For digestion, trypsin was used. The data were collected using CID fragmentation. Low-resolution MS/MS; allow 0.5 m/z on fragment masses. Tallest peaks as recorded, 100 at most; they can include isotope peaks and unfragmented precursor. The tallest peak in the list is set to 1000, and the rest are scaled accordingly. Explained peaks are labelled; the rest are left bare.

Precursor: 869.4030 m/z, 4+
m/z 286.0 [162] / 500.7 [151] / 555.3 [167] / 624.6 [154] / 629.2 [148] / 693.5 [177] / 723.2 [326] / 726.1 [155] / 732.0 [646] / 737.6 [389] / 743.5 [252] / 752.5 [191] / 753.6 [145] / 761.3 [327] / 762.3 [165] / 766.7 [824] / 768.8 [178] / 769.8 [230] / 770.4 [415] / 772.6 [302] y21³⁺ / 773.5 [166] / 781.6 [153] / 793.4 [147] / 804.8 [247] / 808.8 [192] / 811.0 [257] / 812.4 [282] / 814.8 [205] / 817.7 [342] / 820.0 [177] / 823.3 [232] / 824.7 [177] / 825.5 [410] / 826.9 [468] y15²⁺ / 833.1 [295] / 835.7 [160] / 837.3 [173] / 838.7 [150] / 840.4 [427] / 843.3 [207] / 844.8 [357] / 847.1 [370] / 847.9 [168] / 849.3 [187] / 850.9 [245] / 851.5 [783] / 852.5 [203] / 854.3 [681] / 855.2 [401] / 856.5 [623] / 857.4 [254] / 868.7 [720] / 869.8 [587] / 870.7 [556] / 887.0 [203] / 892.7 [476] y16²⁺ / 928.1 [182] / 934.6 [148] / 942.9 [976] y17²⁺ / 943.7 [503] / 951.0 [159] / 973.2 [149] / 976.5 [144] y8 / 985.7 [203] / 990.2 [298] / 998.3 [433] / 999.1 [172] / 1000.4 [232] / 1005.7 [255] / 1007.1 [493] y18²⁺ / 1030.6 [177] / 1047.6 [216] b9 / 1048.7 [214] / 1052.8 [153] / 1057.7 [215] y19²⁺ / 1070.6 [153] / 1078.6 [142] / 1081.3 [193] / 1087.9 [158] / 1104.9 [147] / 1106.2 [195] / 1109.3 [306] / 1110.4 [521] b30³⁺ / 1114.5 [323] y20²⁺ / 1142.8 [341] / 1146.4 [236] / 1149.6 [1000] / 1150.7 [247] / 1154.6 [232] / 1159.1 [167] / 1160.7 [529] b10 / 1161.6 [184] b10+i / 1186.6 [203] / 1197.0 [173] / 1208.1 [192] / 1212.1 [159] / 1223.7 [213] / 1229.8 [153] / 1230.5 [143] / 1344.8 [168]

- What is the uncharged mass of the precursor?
  Neutral mass = 4 × (m/z − 1.00728) = 3473.583 Da.

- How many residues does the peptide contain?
  Peptide length = 31 residues.

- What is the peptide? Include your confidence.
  {"VPYEWSLDGISNTQTMNPASLGHDDEERANK": 0.99}

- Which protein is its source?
  Formate acetyltransferase (SAMN02745229_02783, A0A1M5ZWD1, Butyrivibrio fibrisolvens), residues 662 to 692.

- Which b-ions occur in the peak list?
  b9, b10 and b30.

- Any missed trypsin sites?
  1, located after R28.

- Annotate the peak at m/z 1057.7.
  For m/z 1057.7, the assignment is y19²⁺: the last 19 residues (TQTMNPASLGHDDEERANK), charge 2+.